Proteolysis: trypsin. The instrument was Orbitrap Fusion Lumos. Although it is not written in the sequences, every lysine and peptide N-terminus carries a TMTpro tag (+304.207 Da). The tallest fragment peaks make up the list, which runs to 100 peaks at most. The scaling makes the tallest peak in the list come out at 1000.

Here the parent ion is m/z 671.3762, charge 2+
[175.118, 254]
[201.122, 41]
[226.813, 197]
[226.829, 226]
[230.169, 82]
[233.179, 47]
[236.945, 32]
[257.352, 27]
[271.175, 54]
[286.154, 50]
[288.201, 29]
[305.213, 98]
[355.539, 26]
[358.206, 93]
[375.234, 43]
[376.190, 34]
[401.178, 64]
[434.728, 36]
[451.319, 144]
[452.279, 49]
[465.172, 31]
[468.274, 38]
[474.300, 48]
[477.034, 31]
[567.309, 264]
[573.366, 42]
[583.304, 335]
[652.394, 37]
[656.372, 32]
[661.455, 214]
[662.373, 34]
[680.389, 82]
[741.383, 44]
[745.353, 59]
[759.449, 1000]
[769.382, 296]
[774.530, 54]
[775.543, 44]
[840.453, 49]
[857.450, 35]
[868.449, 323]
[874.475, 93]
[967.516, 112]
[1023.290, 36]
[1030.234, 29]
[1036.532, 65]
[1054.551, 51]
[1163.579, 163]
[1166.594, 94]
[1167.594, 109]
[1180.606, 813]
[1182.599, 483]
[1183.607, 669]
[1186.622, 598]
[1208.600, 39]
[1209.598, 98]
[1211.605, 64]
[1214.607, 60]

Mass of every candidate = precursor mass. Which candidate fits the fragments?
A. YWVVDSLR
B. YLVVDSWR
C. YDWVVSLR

C fits best.

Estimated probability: 0.99
Assignments: 175.118 is y1+, 271.175 is y2-NH3+, 288.201 is y2+, 305.213 is cleaved tag, 358.206 is y3-NH3+, 375.234 is y3+, 401.178 is internal DWV, 468.274 is b1+, 474.300 is y4+, 573.366 is y5+, 583.304 is b2+, 662.373 is precursor-H2O++, 741.383 is a3+, 759.449 is y6+, 769.382 is b3+, 840.453 is a4+, 857.450 is y7-NH3+, 868.449 is b4+, 874.475 is y7+, 967.516 is b5+, 1036.532 is b6-H2O+, 1054.551 is b6+